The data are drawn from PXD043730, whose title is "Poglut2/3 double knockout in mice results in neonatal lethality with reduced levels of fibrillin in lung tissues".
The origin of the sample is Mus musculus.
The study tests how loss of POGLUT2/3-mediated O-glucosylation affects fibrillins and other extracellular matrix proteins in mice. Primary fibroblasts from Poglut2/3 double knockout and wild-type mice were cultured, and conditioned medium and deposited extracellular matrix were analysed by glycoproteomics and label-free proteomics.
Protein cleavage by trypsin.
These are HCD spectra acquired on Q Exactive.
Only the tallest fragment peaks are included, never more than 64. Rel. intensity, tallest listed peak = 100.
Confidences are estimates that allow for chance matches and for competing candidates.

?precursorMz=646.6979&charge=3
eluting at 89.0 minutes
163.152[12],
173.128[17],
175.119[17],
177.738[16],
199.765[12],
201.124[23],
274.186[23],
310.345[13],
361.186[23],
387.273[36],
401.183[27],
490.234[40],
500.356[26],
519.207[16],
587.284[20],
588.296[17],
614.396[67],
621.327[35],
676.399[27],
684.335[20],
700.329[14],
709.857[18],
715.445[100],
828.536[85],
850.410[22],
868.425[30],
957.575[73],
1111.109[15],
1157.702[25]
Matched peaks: 175.119 [y1]; 274.186 [y2]; 387.273 [y3]; 500.356 [y4]; 614.396 [y5]; 715.445 [y6]; 828.536 [y7]; 957.575 [y8]; 1157.702 [y10]; 676.399 [y12(2+)]; 201.124 [b2]; 490.234 [b4]; 587.284 [b5]; 684.335 [b6]; 868.425 [b8]; 401.183 [b3-H2O]; 850.410 [b8-H2O]; 173.128 [a2]; 621.327 [int PPPSIE]
Top hit: VTW(diox)APPPSIELTNLLVR
Confidence in the match: 0.90
Mods: dioxidation on W3
Chemical formula: C89H144N22O26
Calculated monoisotopic mass: 1937.0622 Da
Protein: Fibronectin (Fn1, P11276)
Position in protein: 1375-1391
Neutral mass: 1937.072 Da